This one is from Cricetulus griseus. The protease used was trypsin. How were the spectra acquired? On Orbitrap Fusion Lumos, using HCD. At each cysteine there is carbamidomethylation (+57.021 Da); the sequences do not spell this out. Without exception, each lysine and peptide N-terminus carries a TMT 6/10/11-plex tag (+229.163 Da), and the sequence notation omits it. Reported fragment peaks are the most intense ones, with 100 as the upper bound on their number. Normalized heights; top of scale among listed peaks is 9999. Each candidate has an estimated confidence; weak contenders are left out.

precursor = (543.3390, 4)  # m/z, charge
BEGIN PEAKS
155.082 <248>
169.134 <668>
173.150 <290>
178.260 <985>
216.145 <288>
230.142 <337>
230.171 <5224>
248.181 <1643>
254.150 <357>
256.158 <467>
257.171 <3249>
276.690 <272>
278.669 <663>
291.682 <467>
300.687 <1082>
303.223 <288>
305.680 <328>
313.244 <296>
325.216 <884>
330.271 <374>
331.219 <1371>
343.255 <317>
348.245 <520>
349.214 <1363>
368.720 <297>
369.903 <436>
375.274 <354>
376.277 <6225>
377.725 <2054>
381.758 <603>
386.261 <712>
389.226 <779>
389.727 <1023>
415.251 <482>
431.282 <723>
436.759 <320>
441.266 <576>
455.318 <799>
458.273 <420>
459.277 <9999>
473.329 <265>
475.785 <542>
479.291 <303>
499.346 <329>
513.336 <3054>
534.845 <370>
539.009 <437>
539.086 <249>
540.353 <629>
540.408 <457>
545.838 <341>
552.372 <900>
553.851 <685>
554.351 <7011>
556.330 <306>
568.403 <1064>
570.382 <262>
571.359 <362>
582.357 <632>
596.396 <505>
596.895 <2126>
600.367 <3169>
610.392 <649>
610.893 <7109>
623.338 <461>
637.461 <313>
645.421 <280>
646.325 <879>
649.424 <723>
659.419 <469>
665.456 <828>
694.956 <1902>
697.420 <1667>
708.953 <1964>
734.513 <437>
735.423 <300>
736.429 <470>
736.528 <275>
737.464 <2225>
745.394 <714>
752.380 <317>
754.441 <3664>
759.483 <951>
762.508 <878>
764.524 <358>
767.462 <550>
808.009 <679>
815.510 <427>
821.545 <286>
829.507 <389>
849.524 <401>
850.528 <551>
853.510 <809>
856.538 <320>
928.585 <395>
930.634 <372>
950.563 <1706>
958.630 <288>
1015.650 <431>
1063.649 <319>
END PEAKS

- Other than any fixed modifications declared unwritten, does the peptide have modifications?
  No, there is none to report.

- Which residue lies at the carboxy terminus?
  K, that is, lysine.

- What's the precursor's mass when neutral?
  It is 2169.327 Da, since (m/z − 1.00728) × 4 gives that value.

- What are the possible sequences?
  TQPPPKLPVGPSHK [secure]

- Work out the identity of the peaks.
  459.277: b2+
610.893: b7++
554.351: b6++
376.277: y1+
230.171: tag ion
754.441: y5+
257.171: y2++
600.367: y3+
513.336: y2+
737.464: b10++
377.725: y5++
708.953: b9++
950.563: y7+
697.420: y4+
331.219: b1+
349.214: y4++
300.687: y3++
568.403: internal PKL
759.483: y10++
552.372: internal PPK
762.508: internal PPPKL
665.456: internal PPKL
853.510: y6+
455.318: internal PK
649.424: internal PPPK
431.282: a2+
808.009: y11++
582.357: y3-H2O+
441.266: b2-H2O+
475.785: y7++
736.429: y5-H2O+
659.419: b8++
291.682: y3-H2O++
539.009: y11+++
829.507: b12++
571.359: y12+++
764.524: internal PKLPV
254.150: internal PVG
545.838: b6-NH3++
856.538: y12++
1063.649: y8+
556.330: b3+
368.720: y5-H2O++
303.223: a1+
821.545: internal PKLPVG
539.086: parent-NH3++++
155.082: internal GP

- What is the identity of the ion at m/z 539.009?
  Peak at m/z 539.009, assigned y11+++: the last 11 residues (PPKLPVGPSHK), charge 3+.